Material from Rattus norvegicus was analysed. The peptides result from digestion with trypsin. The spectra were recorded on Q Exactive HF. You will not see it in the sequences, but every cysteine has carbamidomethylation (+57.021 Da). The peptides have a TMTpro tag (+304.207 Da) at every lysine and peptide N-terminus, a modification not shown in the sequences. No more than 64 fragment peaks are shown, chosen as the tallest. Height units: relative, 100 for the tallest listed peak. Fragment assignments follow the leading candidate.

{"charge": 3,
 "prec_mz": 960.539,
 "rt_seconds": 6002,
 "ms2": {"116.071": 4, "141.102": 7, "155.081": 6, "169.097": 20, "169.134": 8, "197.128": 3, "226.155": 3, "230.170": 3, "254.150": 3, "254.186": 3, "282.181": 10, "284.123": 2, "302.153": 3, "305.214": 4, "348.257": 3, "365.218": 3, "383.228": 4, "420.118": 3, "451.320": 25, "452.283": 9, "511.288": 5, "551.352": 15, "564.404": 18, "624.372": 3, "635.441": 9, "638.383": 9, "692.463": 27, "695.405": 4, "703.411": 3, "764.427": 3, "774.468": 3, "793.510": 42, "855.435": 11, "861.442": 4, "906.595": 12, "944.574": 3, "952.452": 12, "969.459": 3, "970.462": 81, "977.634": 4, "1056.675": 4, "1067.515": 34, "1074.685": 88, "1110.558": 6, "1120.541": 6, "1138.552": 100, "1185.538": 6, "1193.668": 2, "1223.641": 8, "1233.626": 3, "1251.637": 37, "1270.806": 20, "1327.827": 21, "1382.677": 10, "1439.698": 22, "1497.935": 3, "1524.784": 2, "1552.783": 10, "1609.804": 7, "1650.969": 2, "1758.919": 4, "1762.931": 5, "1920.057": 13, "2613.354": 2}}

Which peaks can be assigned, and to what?
451.320 is y1 +K; 564.404 is y2 +L; 635.441 is y3 +A; 692.463 is y4 +G; 793.510 is y5 +T; 906.595 is y6 +I; 977.634 is y7 +A; 1074.685 is y8 +P; 1270.806 is y10 +PV; 1327.827 is y11 +G; 1497.935 is y13 +GI; 452.283 is b1 +F; 551.352 is b2 +V; 638.383 is b3 +S; 695.405 is b4 +G; 855.435 is b5 +C; 970.462 is b6 +D; 1067.515 is b7 +P; 1138.552 is b8 +A; 1251.637 is b9 +I; 1382.677 is b10 +M; 1439.698 is b11 +G; 1552.783 is b12 +I; 1609.804 is b13 +G; 1056.675 is y8-18; 952.452 is b6-18; 1120.541 is b8-18; 1233.626 is b9-18; 1110.558 is a8; 1223.641 is a9; 1524.784 is a12; 141.102 is internal PA-28; 155.081 is internal GP; 169.097 is internal PA; 169.134 is internal PV-28; 197.128 is internal PV; 254.150 is internal GPV; 282.181 is internal PAI; 284.123 is internal DPA; 302.153 is internal IMG; 365.218 is internal PVPA; 383.228 is internal PAIT; 420.118 is internal SGCD; 511.288 is internal PAITGA; 305.214 is intact tag

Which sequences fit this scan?
FVSGCDPAIMGIGPVPAITGALK [99%]

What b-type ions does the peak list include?
b1, b2, b3, b4, b5, b6, b7, b8, b9, b10, b11, b12 and b13.

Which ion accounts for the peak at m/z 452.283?
m/z 452.283 = b1; the first residue (F), charge 1+.